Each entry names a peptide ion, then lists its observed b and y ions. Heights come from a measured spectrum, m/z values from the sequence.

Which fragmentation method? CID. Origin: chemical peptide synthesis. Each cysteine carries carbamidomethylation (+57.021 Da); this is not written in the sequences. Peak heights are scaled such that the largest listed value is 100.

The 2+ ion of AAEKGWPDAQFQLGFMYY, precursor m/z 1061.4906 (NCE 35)
- 345.145:6.8 [y2]
- 400.219:3.1 [b4]
- 457.241:3.9 [b5]
- 476.185:8.0 [y3]
- 601.285:2.3 [b11^2]
- 623.253:3.5 [y4]
- 643.320:78.5 [b6]
- 665.315:0.8 [b12^2]
- 680.275:7.0 [y5]
- 740.373:8.2 [b7]
- 750.367:2.6 [b14^2]
- 793.359:20.6 [y6]
- 823.902:14.2 [b15^2]
- 855.400:23.4 [b8]
- 889.422:45.1 [b16^2]
- 921.417:23.2 [y7]
- 925.932:6.3 [y15^2]
- 926.437:32.6 [b9]
- 970.954:82.2 [b17^2]
- 990.453:7.7 [y16^2]
- 1054.495:4.6 [b10]
- 1068.486:2.7 [y8]
- 1196.544:14.4 [y9]
- 1201.564:23.6 [b11]
- 1267.582:7.9 [y10]
- 1329.622:34.1 [b12]
- 1382.609:2.9 [y11]
- 1442.706:46.1 [b13]
- 1479.661:100.0 [y12]
- 1499.728:12.9 [b14]
- 1646.796:24.7 [b15]
- 1665.741:3.2 [y13]
- 1722.762:6.2 [y14]
- 1777.837:7.6 [b16]
- 1850.857:1.5 [y15]

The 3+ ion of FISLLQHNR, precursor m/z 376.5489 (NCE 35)
- 145.085:0.1 [y2^2]
- 175.119:1.1 [y1]
- 261.160:12.5 [b2]
- 277.643:0.7 [y4^2]
- 289.162:0.9 [y2]
- 334.185:2.7 [y5^2]
- 348.192:3.5 [b3]
- 390.727:1.5 [y6^2]
- 420.242:0.1 [b7^2]
- 426.221:0.7 [y3]
- 434.243:100.0 [y7^2]
- 461.276:0.3 [b4]
- 477.264:0.3 [b8^2]
- 490.785:6.3 [y8^2]
- 554.279:0.5 [y4]
- 574.360:0.1 [b5]
- 667.363:0.4 [y5]
- 702.419:0.1 [b6]
- 780.448:0.1 [y6]

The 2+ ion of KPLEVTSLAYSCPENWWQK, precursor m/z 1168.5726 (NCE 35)
- 339.239:0.4 [b3]
- 461.251:20.9 [y3]
- 468.282:5.6 [b4]
- 470.279:1.6 [b9^2]
- 567.350:21.5 [b5]
- 595.327:0.4 [b11^2]
- 647.330:16.4 [y4]
- 668.398:17.2 [b6]
- 699.301:2.4 [y10^2]
- 761.373:19.7 [y5]
- 788.390:3.6 [b14^2]
- 791.361:2.3 [y12^2]
- 834.877:1.7 [y13^2]
- 868.514:55.4 [b8]
- 885.401:1.4 [y14^2]
- 890.416:5.8 [y6]
- 939.551:72.9 [b9]
- 987.468:100.0 [y7]
- 999.457:5.5 [y16^2]
- 1031.491:7.7 [b17^2]
- 1102.614:62.2 [b10]
- 1147.499:81.2 [y8]
- 1189.646:26.2 [b11]
- 1234.531:79.1 [y9]
- 1349.677:39.3 [b12]
- 1397.594:83.8 [y10]
- 1468.631:71.9 [y11]
- 1575.772:14.8 [b14]
- 1581.715:17.1 [y12]
- 1668.748:13.4 [y13]
- 1689.815:11.6 [b15]
- 1769.795:20.0 [y14]
- 1868.864:8.3 [y15]
- 1875.895:8.7 [b16]
- 1997.906:4.9 [y16]